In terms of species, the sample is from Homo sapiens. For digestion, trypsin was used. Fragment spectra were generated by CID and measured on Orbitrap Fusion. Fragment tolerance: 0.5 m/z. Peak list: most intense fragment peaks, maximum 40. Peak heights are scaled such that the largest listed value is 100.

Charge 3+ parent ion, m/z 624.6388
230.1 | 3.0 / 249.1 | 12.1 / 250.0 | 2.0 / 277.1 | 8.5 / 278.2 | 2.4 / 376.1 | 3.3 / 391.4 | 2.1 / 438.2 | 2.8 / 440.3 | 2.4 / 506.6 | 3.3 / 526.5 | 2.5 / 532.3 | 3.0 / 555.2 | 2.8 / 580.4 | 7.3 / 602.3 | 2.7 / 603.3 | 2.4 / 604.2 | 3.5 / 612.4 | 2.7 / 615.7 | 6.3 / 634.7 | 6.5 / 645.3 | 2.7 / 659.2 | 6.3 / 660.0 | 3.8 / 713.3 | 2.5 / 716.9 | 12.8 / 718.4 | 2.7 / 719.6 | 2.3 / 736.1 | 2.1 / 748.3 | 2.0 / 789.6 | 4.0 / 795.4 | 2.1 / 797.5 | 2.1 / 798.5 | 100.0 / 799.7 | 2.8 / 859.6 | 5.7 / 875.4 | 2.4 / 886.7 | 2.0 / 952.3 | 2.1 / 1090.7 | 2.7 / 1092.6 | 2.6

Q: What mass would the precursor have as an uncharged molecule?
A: Neutral mass = 3 × (m/z − 1.00728) = 1870.895 Da.

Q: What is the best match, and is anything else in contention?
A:
1. YIYDSAFHPDTGEK[TMT6plex] - 0.99

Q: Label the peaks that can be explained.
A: y1 (376.1), y6 (875.4), y8^2 (580.4), y10^2 (659.2), y11^2 (716.9), y12^2 (798.5), b2 (277.1), b3 (440.3), b4 (555.2), b6 (713.3), y4-H2O (645.3), a2 (249.1)

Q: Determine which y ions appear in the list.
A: y1, y6, y8, y10, y11 and y12.

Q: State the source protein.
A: Sideroflexin-1 (SFXN1, Q9H9B4), residues 73 to 86.

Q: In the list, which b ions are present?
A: b2, b3, b4 and b6.

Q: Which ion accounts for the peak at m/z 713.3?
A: m/z 713.3, ion b6, the first 6 residues (YIYDSA), charge 1+.